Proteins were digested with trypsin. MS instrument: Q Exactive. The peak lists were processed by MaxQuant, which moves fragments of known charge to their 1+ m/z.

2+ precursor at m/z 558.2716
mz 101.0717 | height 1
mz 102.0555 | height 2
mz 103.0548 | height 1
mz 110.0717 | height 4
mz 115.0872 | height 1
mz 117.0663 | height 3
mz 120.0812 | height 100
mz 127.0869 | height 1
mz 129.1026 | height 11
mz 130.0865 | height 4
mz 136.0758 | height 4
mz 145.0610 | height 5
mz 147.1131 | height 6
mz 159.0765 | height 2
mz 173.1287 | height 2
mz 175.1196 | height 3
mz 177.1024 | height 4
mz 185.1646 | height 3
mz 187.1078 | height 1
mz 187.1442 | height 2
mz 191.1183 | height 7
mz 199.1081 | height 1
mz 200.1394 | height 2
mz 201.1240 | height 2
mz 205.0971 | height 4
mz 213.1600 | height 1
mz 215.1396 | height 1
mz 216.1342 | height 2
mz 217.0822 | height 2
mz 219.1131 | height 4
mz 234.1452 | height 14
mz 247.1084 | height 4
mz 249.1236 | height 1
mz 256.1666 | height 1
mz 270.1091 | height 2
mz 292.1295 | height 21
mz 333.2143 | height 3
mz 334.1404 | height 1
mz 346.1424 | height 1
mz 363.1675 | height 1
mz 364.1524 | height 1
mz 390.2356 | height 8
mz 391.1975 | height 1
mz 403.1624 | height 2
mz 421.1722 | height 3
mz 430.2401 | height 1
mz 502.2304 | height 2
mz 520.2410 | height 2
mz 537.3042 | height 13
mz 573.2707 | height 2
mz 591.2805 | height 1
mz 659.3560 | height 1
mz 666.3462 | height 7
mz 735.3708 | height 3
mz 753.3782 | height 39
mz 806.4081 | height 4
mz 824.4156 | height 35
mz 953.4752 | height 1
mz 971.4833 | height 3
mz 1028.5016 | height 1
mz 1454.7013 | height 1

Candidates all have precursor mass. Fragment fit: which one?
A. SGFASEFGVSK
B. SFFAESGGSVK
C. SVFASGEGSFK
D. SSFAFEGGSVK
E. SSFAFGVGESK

Selected: A, SGFASEFGVSK. Matching the b and y ions to the spectrum gives 13 for A, 4 for B, 3 for C, 4 for D and 3 for E.

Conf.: high
Annotated peaks:
120.0812 immonium F
753.3782 y7
824.4156 y8
292.1295 b3
234.1452 y2
537.3042 y5
129.1026 y1-H2O
390.2356 y4
666.3462 y6
191.1183 int FA-CO
147.1131 y1
145.0610 b2
806.4081 y8-H2O
219.1131 int FA
177.1024 int GF-CO
130.0865 y1-NH3
205.0971 int GF
117.0663 a2
421.1722 int SEFG
971.4833 y9
333.2143 y3
735.3708 y7-H2O
216.1342 y2-H2O
159.0765 int AS
217.0822 int SE
102.0555 immonium E
187.1078 int VS
953.4752 y9-H2O
1028.5016 y10
364.1524 int SEF
334.1404 int EFG
363.1675 b4
391.1975 int FGVS
346.1424 int SEF-H2O